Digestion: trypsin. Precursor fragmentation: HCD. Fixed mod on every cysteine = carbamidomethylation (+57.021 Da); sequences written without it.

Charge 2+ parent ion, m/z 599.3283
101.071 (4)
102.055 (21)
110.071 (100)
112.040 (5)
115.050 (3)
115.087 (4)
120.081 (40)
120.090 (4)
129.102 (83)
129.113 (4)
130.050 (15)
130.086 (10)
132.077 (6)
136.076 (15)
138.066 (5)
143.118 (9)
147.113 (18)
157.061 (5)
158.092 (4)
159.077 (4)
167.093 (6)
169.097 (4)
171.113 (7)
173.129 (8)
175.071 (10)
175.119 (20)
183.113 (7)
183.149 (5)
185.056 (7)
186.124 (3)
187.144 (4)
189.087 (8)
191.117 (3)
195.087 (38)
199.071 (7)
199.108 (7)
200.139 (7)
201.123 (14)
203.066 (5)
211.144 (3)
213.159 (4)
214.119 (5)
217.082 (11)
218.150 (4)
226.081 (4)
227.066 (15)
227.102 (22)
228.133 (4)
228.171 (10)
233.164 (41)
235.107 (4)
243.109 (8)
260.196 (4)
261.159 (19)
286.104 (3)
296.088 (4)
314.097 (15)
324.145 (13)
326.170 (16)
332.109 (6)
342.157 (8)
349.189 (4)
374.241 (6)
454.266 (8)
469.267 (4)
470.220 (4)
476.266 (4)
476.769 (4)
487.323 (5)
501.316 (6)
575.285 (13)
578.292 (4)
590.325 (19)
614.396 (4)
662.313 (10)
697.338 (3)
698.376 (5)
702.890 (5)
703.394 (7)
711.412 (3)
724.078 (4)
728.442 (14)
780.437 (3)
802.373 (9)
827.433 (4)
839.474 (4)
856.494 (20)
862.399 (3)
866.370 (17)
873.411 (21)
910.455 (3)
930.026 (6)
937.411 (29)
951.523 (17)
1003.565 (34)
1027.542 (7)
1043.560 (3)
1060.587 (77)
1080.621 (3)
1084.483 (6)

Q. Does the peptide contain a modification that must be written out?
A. No, there is none to report.

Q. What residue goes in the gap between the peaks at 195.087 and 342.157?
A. The step is 147.070; phenylalanine (F) has residue mass 147.068 and matches it.

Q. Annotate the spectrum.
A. 175.12 y1; 501.32 y4; 614.40 y5; 728.44 y6; 856.49 y7; 1003.57 y8; 1060.59 y9; 195.09 b2; 342.16 b3; 470.22 b4; 697.34 b6; 910.46 b8; 158.09 y1-17; 711.41 y6-17; 839.47 y7-17; 1043.56 y9-17; 324.15 b3-18; 167.09 a2; 590.33 prec-18(2+); 101.07 imm(Q); 110.07 imm(H); 120.08 imm(F); 129.11 imm(R)

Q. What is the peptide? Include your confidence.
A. HGFQNINVLR
ID confidence: 0.99

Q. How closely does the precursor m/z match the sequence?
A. From the calculated m/z, 599.3280, an error of +0.5 ppm follows.

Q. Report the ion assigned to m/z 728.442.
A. That's y6 at m/z 728.442, in other words the last 6 residues (NINVLR), charge 1+.